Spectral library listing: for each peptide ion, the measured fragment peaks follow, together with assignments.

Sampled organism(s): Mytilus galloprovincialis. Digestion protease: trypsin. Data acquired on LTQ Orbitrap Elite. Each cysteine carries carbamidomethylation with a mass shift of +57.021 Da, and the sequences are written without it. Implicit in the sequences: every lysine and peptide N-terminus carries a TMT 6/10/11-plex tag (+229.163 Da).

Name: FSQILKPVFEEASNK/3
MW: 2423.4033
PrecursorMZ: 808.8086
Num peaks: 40
120.08 58 immonium F
188.16 43
230.17 840 intact tag
253.24 939
255.25 89
257.26 980
259.28 999
313.25 64
349.24 106 a1
376.28 80 y1
377.24 85 b1
464.27 107 b2
490.32 53 y2
551.33 51
564.34 100 a3
577.35 142 y3
592.33 304 b3
648.39 125 y4
677.42 99 a4
705.41 269 b4
777.43 125 y5
818.50 325 b5
835.53 92
906.47 162 y6
991.63 47
1018.63 73
1019.63 236
1053.54 95 y7
1175.75 70 b6
1231.64 109 y9-H2O
1249.66 918 y9
1318.36 41
1441.78 46
1450.80 45
1458.80 81
1460.80 64
1563.88 47
1590.52 51
1621.92 44
1732.48 41
Confidence: 99%